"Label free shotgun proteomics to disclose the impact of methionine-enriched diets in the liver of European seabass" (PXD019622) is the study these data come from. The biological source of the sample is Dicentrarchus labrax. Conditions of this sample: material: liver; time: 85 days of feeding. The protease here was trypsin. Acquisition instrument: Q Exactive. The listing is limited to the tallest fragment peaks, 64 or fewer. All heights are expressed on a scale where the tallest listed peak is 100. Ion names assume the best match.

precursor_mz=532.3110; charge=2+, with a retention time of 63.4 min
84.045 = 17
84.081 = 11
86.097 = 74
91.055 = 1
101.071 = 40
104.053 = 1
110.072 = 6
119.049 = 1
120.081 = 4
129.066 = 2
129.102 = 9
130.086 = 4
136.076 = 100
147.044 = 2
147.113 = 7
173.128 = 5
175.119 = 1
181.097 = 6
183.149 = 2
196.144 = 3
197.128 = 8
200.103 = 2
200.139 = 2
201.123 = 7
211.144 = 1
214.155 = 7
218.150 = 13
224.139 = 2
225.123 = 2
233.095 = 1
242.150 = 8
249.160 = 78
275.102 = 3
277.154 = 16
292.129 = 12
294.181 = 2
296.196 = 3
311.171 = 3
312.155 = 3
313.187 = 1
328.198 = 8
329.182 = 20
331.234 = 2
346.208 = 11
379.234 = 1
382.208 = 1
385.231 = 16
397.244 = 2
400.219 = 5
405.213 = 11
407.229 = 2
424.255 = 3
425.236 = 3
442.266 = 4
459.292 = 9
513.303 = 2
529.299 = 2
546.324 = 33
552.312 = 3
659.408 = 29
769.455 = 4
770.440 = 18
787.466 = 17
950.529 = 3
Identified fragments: 147.113: y1 | 218.150: y2 | 346.208: y3 | 459.292: y4 | 546.324: y5 | 659.408: y6 | 787.466: y7 | 950.529: y8 | 277.154: b2 | 405.213: b3 | 129.102: y1-H2O | 130.086: y1-NH3 | 200.139: y2-H2O | 201.123: y2-NH3 | 328.198: y3-H2O | 329.182: y3-NH3 | 442.266: y4-NH3 | 529.299: y5-NH3 | 769.455: y7-H2O | 770.440: y7-NH3 | 385.231: y7-H2O 2+ | 249.160: a2 | 200.103: internal QA | 214.155: internal QI-CO | 242.150: internal QI | 292.129: internal YQ | 313.187: internal LQA | 400.219: internal SLQA | 84.045: imm. Q-NH3 | 84.081: imm. K-NH3 | 86.097: imm. L/I | 101.071: imm. Q | 136.076: imm. Y
Sequence: LYQISLQAK - firm
PTMs: none
Molecular formula: C49H82N12O14
Mass error: +0.1 ppm
Matched intensity: 88%